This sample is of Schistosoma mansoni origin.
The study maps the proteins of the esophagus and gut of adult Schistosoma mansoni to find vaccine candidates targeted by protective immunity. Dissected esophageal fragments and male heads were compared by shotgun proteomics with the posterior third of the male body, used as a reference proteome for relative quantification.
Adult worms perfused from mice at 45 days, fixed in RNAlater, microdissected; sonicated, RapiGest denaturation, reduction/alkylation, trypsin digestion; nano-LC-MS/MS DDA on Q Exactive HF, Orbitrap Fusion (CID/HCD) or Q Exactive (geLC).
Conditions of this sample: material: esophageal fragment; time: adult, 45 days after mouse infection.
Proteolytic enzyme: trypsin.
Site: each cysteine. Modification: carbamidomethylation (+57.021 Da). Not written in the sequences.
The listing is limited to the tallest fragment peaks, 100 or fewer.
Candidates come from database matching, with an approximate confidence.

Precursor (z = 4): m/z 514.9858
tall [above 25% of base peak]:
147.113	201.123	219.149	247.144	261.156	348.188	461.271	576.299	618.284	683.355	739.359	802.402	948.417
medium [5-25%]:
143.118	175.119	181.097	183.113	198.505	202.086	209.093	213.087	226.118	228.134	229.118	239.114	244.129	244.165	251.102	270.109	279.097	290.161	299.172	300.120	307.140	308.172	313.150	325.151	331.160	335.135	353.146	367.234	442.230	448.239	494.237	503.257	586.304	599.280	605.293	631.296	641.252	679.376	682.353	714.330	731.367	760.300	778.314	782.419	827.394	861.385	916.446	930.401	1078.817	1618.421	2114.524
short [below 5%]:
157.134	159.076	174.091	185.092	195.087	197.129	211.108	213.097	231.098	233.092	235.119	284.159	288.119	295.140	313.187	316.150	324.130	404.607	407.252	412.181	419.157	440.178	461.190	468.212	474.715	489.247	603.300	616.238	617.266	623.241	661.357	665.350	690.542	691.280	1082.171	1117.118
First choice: GLHGEHTESPDGTYDISNK - 0.75 or none of these - 0.25
Fragment matches:
| m/z | ion |
|---|---|
| 147.113 | y1 |
| 261.156 | y2 |
| 348.188 | y3 |
| 461.271 | y4 |
| 576.299 | y5 |
| 739.359 | y6 |
| 308.172 | b3 |
| 494.237 | b5 |
| 631.296 | b6 |
| 316.150 | b6²⁺ |
| 861.385 | b8 |
| 948.417 | b9 |
| 474.715 | b9²⁺ |
| 244.129 | y2-NH3 |
| 331.160 | y3-NH3 |
| 290.161 | b3-H2O |
| 714.330 | b7-H2O |
| 930.401 | b9-H2O |
| 143.118 | a2 |
| 603.300 | a6 |
| 270.109 | PDG internal |
| 300.120 | SPD internal |
| 324.130 | HGE internal |
| 461.190 | HGEH internal |